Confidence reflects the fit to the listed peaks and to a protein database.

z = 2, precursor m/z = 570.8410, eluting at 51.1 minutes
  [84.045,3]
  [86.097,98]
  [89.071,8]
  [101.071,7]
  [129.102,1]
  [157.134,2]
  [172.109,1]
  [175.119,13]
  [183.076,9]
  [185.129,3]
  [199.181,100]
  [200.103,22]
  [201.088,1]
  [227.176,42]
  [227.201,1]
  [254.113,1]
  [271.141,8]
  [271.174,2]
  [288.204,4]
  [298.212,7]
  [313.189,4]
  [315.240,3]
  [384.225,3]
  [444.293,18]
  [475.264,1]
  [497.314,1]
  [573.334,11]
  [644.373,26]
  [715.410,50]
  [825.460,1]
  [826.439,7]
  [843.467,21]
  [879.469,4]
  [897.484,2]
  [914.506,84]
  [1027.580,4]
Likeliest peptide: LIAQAAEGVLR 0.99
Calculated monoisotopic mass: 1139.6663 Da
Error: +1.0 ppm
Share of listed intensity explained: 96%
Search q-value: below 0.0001
Measured neutral mass: 1139.667 Da
Stretches of unproven order: G8-V9
Assignments:
imm E-H2O 84.045
imm L/I 86.097
imm Q 101.071
int IA-CO 157.134
int AQ-CO 172.109
y1 175.119
int AE-H2O 183.076
int IA 185.129
a2 199.181
int AQ 200.103
int AE 201.088
b2 227.176
int AQA 271.141
y2-NH3 271.174
y2 288.204
b3 298.212
int IAQ 313.189
int IAQA 384.225
y4 444.293
b5 497.314
y5 573.334
y6 644.373
y7 715.410
y8-H2O 825.460
y8-NH3 826.439
y8 843.467
y9-NH3 897.484
y9 914.506

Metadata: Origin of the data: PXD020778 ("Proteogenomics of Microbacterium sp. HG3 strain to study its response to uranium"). In terms of species, the sample is from Microbacterium sp. Conditions of this sample: strain: HG3. Cleaved with trypsin. Data were collected on Q Exactive HF.